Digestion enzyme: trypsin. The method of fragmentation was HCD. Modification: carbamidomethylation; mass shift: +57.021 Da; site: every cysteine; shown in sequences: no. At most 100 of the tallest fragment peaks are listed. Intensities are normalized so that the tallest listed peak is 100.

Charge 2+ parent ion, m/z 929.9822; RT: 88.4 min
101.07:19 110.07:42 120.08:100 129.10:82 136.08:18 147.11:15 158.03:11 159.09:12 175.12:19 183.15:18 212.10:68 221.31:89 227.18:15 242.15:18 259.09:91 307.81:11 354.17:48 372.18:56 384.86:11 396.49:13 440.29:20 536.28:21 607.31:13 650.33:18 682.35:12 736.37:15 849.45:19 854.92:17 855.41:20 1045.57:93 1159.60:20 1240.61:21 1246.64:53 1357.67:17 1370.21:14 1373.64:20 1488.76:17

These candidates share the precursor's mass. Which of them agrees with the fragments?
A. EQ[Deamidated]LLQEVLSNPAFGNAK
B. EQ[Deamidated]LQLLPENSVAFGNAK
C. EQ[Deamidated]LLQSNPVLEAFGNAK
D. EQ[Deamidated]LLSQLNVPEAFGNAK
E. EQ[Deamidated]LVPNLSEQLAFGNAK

The answer is C.

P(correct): 0.99
Assigned peaks:
m/z 120.08: imm(F)
m/z 1045.57: y10
m/z 259.09: b2
m/z 129.10: y1-H2O
m/z 212.10: internal NP
m/z 372.18: b3
m/z 1246.64: y12
m/z 354.17: b3-H2O
m/z 536.28: y5
m/z 1159.60: y11
m/z 849.45: y8
m/z 101.07: imm(Q)
m/z 242.15: internal LQ
m/z 1357.67: y13-NH3
m/z 147.11: y1
m/z 736.37: y7
m/z 227.18: internal LL
m/z 607.31: y6
m/z 682.35: b6-H2O